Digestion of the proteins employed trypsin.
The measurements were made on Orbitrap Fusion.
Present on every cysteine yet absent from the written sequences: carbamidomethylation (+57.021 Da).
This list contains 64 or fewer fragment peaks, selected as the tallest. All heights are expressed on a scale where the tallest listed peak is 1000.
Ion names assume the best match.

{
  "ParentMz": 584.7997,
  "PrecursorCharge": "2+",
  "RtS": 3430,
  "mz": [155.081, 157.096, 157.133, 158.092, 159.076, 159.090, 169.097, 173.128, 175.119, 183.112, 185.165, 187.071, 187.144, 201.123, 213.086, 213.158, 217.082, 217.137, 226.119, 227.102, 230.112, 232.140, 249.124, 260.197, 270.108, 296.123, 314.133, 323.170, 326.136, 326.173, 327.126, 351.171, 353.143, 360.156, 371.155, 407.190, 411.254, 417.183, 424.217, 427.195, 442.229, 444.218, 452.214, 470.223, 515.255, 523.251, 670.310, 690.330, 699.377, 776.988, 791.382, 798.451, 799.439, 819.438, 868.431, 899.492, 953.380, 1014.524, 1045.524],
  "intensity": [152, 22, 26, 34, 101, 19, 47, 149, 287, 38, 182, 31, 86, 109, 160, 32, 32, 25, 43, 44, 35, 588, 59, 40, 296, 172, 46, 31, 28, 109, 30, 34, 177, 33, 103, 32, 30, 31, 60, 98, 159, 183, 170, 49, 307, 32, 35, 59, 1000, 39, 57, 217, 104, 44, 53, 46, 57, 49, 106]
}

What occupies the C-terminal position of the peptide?
R, arginine.

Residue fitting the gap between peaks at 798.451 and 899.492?
The residue mass of threonine (T) is 101.048, which matches the gap of 101.041.

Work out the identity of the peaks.
175.119 is y1, 232.140 is y2, 444.218 is y4, 515.255 is y5, 699.377 is y7, 798.451 is y8, 899.492 is y9, 1014.524 is y10, 155.081 is b2, 270.108 is b3, 371.155 is b4, 470.223 is b5, 158.092 is y1-NH3, 427.195 is y4-NH3, 353.143 is b4-H2O, 452.214 is b5-H2O, 442.229 is a5, 169.097 is int. AP, 173.128 is int. TV-CO, 183.112 is int. TV-H2O, 185.165 is int. VI-CO, 201.123 is int. TV, 213.086 is int. PD, 213.158 is int. VI, 217.082 is int. DT, 296.123 is int. PDT-H2O, 314.133 is int. PDT

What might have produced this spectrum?
GPDTVIAAPDGR
Est. probability: 99%

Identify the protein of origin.
Bifunctional NAD(P)H-hydrate repair enzyme (nnrD, Q5LR39, Ruegeria pomeroyi), residues 467 to 478.

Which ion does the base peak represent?
The ion y7 gives the peak at m/z 699.377; it corresponds to the last 7 residues (IAAPDGR), charge 1+.

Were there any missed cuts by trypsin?
Zero.